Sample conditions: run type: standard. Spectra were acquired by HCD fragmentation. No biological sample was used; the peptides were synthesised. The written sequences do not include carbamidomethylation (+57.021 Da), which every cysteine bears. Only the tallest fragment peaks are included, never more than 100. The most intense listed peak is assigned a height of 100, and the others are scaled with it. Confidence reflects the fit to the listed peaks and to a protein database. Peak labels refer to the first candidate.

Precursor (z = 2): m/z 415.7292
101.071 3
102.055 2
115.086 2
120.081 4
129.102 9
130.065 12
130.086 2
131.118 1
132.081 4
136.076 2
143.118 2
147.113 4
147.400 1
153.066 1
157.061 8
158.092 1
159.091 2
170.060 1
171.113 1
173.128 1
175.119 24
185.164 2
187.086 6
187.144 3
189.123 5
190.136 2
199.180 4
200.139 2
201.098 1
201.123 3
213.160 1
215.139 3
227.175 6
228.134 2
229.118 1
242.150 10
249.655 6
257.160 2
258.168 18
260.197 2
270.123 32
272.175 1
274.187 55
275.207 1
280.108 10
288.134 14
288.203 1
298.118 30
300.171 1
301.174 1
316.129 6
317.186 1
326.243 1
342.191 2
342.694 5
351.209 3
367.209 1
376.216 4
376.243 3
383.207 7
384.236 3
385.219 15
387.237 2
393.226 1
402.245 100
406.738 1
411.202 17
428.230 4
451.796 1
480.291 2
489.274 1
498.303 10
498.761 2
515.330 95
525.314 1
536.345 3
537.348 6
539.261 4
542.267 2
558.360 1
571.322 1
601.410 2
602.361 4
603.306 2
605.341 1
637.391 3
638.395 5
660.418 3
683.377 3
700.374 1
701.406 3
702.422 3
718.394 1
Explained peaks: 175.119 [y1 +R], 274.187 [y2 +V], 402.245 [y3 +Q], 515.330 [y4 +L], 258.168 [y4++], 701.406 [y5 +W], 351.209 [y5++], 316.129 [b2 +EW], 158.092 [y1-NH3], 257.160 [y2-NH3], 384.236 [y3-H2O], 385.219 [y3-NH3], 498.303 [y4-NH3], 249.655 [y4-NH3++], 342.694 [y5-NH3++], 298.118 [b2-H2O], 411.202 [b3-H2O], 539.261 [b4-H2O], 102.055 [a1], 288.134 [a2], 200.139 [internal QV-CO], 228.134 [internal QV], 242.150 [internal LQ], 272.175 [internal WL-CO], 300.171 [internal WL], 428.230 [internal WLQ], 101.071 [imm(Q)], 159.091 [imm(W)]
Assignment: EWLQVR (prob. 99%)
Mods: none
Monoisotopic mass: 829.4446 Da
Precursor mass error: -1.0 ppm
Intensity explained: 68%
Cleavages seen: 5 of 5
Precursor neutral mass: 829.444 Da